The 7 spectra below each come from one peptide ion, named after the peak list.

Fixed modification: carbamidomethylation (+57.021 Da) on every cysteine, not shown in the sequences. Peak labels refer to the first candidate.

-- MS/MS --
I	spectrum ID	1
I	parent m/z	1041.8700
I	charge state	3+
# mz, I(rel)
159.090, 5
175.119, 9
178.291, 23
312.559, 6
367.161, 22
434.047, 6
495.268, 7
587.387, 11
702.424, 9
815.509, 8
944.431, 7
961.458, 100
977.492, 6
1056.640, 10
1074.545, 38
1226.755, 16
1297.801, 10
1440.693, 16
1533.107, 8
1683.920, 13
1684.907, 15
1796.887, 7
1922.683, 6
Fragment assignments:
175.119 y1
367.161 internal PPGD
587.387 y5
702.424 y6
815.509 y7
944.431 b9-NH3
961.458 b9
1056.640 y9
1074.545 b10
1226.755 y11
1297.801 y12
1440.693 b14
1683.920 y15
Best match: RVSSSSELDLPPGDPCEAGLLQLDVSLLR
Confidence in the match: 0.90
PTMs: only the fixed ones
Calculated monoisotopic mass: 3122.5918 Da

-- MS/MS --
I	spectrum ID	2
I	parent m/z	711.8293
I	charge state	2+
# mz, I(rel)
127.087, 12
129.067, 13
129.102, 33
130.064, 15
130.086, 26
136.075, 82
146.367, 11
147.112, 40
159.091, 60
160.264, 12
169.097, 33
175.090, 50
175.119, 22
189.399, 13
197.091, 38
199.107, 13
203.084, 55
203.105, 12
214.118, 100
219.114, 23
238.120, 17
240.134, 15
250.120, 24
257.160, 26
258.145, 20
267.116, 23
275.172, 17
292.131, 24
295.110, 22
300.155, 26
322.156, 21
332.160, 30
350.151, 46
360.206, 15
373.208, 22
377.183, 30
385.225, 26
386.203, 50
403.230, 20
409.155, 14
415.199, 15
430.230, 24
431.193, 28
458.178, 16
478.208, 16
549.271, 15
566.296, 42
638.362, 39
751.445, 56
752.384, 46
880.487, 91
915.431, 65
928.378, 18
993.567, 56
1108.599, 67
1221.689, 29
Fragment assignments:
129.102 y1-H2O
130.086 y1-NH3
136.075 imm(Y)
147.112 y1
159.091 imm(W)
197.091 b2-NH3
214.118 b2
257.160 y2-H2O
258.145 y2-NH3
275.172 y2
377.183 b3
386.203 y3-NH3
403.230 y3
409.155 internal NYM
458.178 internal YMY
478.208 internal WYQ
549.271 y4-NH3
566.296 y4
752.384 y5
915.431 y6
Best match: VNYMYWYQQK
Confidence in the match: 0.99
PTMs: none
Calculated monoisotopic mass: 1421.6438 Da

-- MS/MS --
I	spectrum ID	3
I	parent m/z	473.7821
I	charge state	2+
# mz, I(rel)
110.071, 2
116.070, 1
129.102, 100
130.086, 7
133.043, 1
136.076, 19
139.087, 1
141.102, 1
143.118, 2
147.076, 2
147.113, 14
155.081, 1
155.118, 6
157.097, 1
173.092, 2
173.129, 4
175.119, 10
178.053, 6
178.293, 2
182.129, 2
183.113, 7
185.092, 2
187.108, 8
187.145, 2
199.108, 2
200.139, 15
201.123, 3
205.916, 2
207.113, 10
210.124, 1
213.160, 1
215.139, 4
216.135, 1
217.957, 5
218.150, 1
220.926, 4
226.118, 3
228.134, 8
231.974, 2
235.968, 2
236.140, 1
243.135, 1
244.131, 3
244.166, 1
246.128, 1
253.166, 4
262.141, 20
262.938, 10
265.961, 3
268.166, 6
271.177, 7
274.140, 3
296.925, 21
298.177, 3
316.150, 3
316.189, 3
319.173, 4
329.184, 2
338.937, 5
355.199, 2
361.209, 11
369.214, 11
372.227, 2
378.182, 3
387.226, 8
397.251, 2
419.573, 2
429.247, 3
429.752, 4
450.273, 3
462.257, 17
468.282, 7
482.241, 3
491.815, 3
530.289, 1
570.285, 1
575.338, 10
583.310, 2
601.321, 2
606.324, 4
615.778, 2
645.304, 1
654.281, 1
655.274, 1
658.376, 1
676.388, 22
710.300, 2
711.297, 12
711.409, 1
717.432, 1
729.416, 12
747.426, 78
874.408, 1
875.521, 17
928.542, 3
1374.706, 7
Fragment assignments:
129.102 y1-H2O
130.086 y1-NH3
147.113 y1
155.081 internal AT-H2O
173.092 internal AT
173.129 internal TV-CO
182.129 b2-H2O
183.113 b2-NH3
187.145 internal TL-CO
200.139 b2
201.123 internal TV
215.139 internal TL
244.131 y2-H2O
253.166 b3-H2O
262.141 y2
271.177 b3
298.177 internal TLT-H2O
316.150 internal TVD
316.189 internal TLT
355.199 b4-NH3
361.209 y3
372.227 b4
387.226 internal ATLT
429.752 y8-NH3 2+
462.257 y4
468.282 b5-NH3
575.338 y5
658.376 y6-H2O
676.388 y6
729.416 y7-H2O
747.426 y7
875.521 y8
Best match: AKATLTVDK
Confidence in the match: 0.99
PTMs: none
Calculated monoisotopic mass: 945.5495 Da

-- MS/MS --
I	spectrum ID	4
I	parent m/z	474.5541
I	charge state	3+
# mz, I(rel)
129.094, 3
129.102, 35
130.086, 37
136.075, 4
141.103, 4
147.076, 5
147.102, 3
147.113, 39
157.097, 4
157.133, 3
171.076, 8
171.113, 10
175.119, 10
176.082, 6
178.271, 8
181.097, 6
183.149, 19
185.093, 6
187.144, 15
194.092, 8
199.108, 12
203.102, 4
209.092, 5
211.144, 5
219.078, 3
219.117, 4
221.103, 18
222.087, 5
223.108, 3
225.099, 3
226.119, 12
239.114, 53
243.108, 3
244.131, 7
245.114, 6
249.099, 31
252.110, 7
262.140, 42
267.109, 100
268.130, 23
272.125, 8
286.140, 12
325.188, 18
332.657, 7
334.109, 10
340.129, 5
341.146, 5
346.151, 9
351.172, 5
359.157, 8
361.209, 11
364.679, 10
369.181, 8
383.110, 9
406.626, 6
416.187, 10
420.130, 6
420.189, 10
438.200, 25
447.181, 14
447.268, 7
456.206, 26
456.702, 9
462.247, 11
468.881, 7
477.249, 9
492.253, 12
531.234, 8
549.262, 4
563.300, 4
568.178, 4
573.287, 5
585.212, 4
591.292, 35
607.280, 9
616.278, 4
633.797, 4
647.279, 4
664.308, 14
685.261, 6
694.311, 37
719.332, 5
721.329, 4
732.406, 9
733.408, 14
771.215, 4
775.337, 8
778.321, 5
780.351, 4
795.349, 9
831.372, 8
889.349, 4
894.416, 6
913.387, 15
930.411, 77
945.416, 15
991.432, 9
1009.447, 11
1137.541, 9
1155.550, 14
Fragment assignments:
129.102 y1-H2O
130.086 y1-NH3
147.113 y1
183.149 internal PI-CO
211.144 internal PI
225.099 internal HS
239.114 a2
244.131 y2-H2O
245.114 y2-NH3
249.099 b2-H2O
252.110 internal NH
262.140 y2
267.109 b2
325.188 internal PIN
334.109 internal SDM
340.129 internal HSD
346.151 b3-H2O
361.209 y3
364.679 b6 2+
416.187 y7 2+
456.702 b8-H2O 2+
462.247 internal PINH
468.881 p-NH3 3+
477.249 b4
492.253 y4
531.234 b9 2+
563.300 a5
573.287 b5-H2O
591.292 b5
607.280 y5
633.797 y11-H2O 2+
664.308 internal PINHSD
694.311 y6
831.372 y7
913.387 b8-NH3
930.411 b8
945.416 y8
1137.541 y10-H2O
1155.550 y10
Best match: HEPINHSDMVDK
Confidence in the match: 0.99
PTMs: none
Calculated monoisotopic mass: 1420.6405 Da

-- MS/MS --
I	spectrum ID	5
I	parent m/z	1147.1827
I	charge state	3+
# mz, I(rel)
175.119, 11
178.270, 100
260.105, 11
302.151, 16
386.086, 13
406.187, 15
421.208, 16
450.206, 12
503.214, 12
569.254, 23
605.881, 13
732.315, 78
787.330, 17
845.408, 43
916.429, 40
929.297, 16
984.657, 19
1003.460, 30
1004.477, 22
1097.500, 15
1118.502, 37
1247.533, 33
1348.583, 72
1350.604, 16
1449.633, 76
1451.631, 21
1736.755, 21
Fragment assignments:
175.119 y1
260.105 internal MQ
302.151 b3-H2O
406.187 y3
421.208 b4
450.206 y7-NH3 2+
569.254 y4
732.315 y5
845.408 y6
916.429 y7
1003.460 y8
1118.502 y9
1247.533 y10
1348.583 y11
1449.633 y12
1736.755 y15
Best match: ATFTADTSSNTAYMQLSSLTTEDSAIYYCAR
Confidence in the match: 0.90
PTMs: only the fixed ones
Calculated monoisotopic mass: 3438.5232 Da

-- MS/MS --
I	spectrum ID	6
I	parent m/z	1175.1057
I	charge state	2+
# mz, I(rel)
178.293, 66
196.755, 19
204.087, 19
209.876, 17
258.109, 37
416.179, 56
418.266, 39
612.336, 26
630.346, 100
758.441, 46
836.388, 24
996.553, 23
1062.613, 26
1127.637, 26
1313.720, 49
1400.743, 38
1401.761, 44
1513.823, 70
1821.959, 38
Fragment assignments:
258.109 internal QE
416.179 b4
418.266 y4
612.336 y6-H2O
630.346 y6
758.441 y7
836.388 b8
996.553 y9-H2O
1127.637 y10
1313.720 y11
1400.743 y12
1513.823 y13
Best match: ASQEISGYLSWLQQKPDGTIK
Confidence in the match: 0.90
PTMs: none
Calculated monoisotopic mass: 2348.2012 Da

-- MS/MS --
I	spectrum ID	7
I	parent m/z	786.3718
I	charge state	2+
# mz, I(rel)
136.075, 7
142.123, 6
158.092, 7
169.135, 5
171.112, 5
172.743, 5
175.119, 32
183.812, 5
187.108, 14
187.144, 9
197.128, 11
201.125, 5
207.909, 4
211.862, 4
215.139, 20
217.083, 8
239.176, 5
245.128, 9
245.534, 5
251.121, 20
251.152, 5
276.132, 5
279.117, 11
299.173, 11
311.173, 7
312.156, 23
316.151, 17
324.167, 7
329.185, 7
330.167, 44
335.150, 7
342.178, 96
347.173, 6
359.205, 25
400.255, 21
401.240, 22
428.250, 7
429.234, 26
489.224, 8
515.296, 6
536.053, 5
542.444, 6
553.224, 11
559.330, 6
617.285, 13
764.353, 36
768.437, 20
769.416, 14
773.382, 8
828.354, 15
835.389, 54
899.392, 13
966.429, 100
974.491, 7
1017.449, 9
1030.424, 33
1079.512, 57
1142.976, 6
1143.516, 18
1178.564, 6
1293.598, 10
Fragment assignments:
158.092 y1-NH3
175.119 y1
187.144 a2
197.128 b2-H2O
215.139 b2
312.156 b3-H2O
316.151 internal TDV
330.167 b3
335.150 y2
347.173 internal AFQ
401.240 a4
429.234 b4
489.224 y4-CH4SO
553.224 y4
617.285 y5-CH4SO
764.353 y6-CH4SO
828.354 y6
835.389 y7-CH4SO
899.392 y7
966.429 y8-CH4SO
1030.424 y8
1079.512 y9-CH4SO
1143.516 y9
Best match: ITDVIMAFQAM(ox)CR
Confidence in the match: 0.99
PTMs: oxidation on M11
Calculated monoisotopic mass: 1570.7306 Da

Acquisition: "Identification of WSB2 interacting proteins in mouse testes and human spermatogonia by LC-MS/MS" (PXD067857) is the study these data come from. Species in the dataset: Homo sapiens and Mus musculus. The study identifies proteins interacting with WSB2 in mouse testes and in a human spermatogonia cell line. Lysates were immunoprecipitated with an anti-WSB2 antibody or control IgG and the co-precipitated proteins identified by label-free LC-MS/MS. Anti-WSB2 or IgG immunoprecipitation with Protein A Dynabeads, SDS elution, SDS-PAGE, in-gel reduction, alkylation and trypsin digestion, C18 StageTip cleanup; Orbitrap Fusion Lumos HCD, label-free quantification. Sample details: material: testis lysate; treatment: control IgG pull-down. The proteins underwent trypsin digestion. The mass spectrometer used for acquisition was Orbitrap Fusion Lumos. Peaks come from MaxQuant's processed lists, in which most multiply charged fragments are given as 1+.